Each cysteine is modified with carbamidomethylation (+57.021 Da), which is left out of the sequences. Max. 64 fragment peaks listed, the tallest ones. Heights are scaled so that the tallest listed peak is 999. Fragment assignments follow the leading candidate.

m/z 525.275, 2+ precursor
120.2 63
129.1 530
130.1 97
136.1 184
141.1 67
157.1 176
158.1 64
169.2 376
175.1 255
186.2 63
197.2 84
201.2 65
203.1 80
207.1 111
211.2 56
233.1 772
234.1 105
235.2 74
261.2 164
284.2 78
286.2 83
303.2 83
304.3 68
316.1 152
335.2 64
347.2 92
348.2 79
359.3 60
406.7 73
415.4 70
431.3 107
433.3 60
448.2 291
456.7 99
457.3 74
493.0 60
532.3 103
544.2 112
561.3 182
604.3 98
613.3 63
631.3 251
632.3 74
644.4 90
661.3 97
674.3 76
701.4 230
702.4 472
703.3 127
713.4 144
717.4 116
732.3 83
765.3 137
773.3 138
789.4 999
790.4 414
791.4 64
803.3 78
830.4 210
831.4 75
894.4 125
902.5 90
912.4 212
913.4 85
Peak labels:
a1 120.2
y1-H2O 157.1
y1 175.1
a2 233.1
b2 261.2
y2-NH3 286.2
y2 303.2
y5(2+) 316.1
y3 431.3
y4 544.2
y5-H2O 613.3
y5 631.3
y5 M+1 632.3
y6 702.4
y6 M+1 703.3
y7 789.4
y7 M+1 790.4
y8 902.5
Best match: M[Oxidation]ISASLQQR (99%)
PTMs: oxidation on M1; Formula: C42H76N14O15S; Monoisotopic mass: 1048.5335 Da; From protein: Citrate lyase subunit beta (citE, P0A9I1); Location: 1-9; Precursor neutral mass: 1048.535 Da; Residues whose order the peaks leave open: none

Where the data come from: Sample organism: Escherichia coli. The sample: material: cell pellet; medium: Mueller-Hinton II broth; time: overnight culture. Protease for the digest: trypsin. Spectra from Orbitrap Fusion Lumos, fragmentation method HCD. Fragment masses are of low resolution, good to about 0.5 m/z.